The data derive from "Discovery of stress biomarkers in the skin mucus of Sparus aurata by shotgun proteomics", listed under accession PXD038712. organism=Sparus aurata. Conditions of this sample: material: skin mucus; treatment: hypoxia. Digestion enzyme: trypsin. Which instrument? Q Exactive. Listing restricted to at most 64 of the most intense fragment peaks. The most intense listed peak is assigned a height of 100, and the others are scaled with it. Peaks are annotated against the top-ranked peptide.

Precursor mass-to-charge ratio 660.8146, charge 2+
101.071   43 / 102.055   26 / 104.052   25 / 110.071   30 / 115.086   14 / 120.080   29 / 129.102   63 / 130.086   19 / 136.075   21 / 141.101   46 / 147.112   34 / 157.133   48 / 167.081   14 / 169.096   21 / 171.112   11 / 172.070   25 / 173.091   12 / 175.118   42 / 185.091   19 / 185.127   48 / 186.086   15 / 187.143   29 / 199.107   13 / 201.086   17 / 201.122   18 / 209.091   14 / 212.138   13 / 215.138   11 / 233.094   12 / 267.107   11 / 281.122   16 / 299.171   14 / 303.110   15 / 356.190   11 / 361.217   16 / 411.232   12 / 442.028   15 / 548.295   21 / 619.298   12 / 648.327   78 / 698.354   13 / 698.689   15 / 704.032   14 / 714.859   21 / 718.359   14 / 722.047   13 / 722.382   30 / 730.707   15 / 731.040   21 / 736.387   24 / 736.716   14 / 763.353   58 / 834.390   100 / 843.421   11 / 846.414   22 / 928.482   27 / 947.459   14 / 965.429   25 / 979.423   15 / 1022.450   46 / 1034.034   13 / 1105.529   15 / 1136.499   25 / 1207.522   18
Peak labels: 834.390 y8, 648.327 y6, 763.353 y7, 185.127 b2, 157.133 a2, 1022.450 y10, 175.118 y1, 102.055 imm E, 104.052 imm M, 965.429 y9, 1136.499 y11, 1207.522 y12, 361.217 y3, 303.110 int NGM, 299.171 b3, 356.190 b4
Best candidate: IANGMADGTESVR
Posterior probability: 99%
Elemental formula: C52H89N17O21S | Theoretical neutral mass: 1319.6140 Da | Precursor error: +0.5 ppm | Share of listed intensity explained: 39% | Backbone bonds with an ion: 9 of 12 | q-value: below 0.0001 | Taxon: Sparus aurata | Order not shown by the fragments: G8-E10, S11-V12